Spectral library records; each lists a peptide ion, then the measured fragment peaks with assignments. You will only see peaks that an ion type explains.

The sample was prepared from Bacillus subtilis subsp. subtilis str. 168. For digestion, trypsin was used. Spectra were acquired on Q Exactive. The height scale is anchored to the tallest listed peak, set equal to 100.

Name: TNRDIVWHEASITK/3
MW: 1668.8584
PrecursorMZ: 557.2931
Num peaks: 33
110.07 40 immonium H
129.10 46 y1-H2O
130.09 30 y1-NH3
147.11 38 y1
159.09 53 immonium W
173.13 20 SI-CO internal
201.12 7 SI internal
215.14 3 IT internal
230.15 7 y2-H2O
239.11 5 HE-CO internal
248.16 18 y2
267.11 4 HE internal
324.15 6 WH internal
393.21 19 y7^2+
487.23 11 b4
519.32 9 y5
600.31 10 b5
641.33 3 y11-NH3^2+
648.36 22 y6
699.38 49 b6
703.35 4 b12-NH3^2+
753.88 4 b13-NH3^2+
785.42 18 y7
857.46 7 a7
885.45 30 b7
971.49 3 y8
994.52 20 a8
1022.52 17 b8
1151.56 28 b9
1222.59 29 b10
1291.62 36 b11-H2O
1309.63 22 b11
1669.87 100 precursor
Confidence in the match: 0.99

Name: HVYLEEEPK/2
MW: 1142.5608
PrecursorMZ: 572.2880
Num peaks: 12
110.07 100 immonium H
129.10 23 y1-H2O
130.09 6 y1-NH3
147.11 13 y1
209.14 84 a2
226.15 12 y2-H2O
237.13 56 b2
244.17 56 y2
355.20 11 y3-H2O
382.19 5 b3-H2O
400.20 4 b3
907.44 29 y7
Confidence in the match: 0.99

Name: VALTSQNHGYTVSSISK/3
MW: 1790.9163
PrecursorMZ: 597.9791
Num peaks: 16
101.07 15 immonium Q
110.07 15 immonium H
129.10 61 y1-H2O
130.09 10 y1-NH3
143.12 100 a2
147.11 23 y1
171.11 83 b2
187.14 17 LT-CO internal
215.14 14 LT internal
216.14 6 y2-H2O
234.15 64 y2
347.23 9 y3
521.30 6 y5
704.34 8 y13^2+
754.88 7 y14^2+
941.49 15 y9
Confidence in the match: 0.99

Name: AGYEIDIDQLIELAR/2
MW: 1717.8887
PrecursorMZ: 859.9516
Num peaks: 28
102.06 2 immonium E
136.08 100 immonium Y
175.12 17 y1
193.10 8 GY-CO internal
221.09 9 GY internal
229.12 6 ID internal
244.09 5 DQ internal
246.16 10 y2
265.12 6 YE-CO internal
292.13 28 b3
293.11 26 YE internal
342.21 2 y3-NH3
350.13 12 GYE internal
357.18 6 IDQ internal
359.24 11 y3
393.18 20 a4
403.16 4 b4-H2O
421.17 34 b4
488.28 14 y4
601.37 15 y5
649.29 6 b6
714.45 6 y6
842.51 21 y7
957.53 51 y8
1070.62 22 y9
1185.65 85 y10
1298.74 28 y11
1427.76 9 y12
Confidence in the match: 0.99

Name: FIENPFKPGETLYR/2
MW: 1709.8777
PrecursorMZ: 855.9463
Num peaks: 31
120.08 26 immonium F
136.08 7 immonium Y
175.12 11 y1
216.10 5 EN-CO internal
217.13 8 PF-CO internal
226.08 3 EN-H2O internal
233.17 46 a2
244.09 7 EN internal
245.13 9 PF internal
261.16 26 b2
276.17 5 FK internal
357.18 4 IEN internal
359.17 5 NPF internal
373.22 17 PFK internal
390.20 8 b3
504.25 5 b4
552.31 6 y4
584.27 2 b5-NH3
604.32 10 y10^2+
652.84 3 y11-NH3^2+
725.87 3 y12^2+
738.39 3 y6
818.40 2 y7-NH3
835.43 100 y7
963.52 12 y8
1110.59 8 y9
1207.65 47 y10
1321.69 17 y11
1450.73 2 y12
1451.72 3 y12 isotope
1710.89 75 precursor
Confidence in the match: 0.99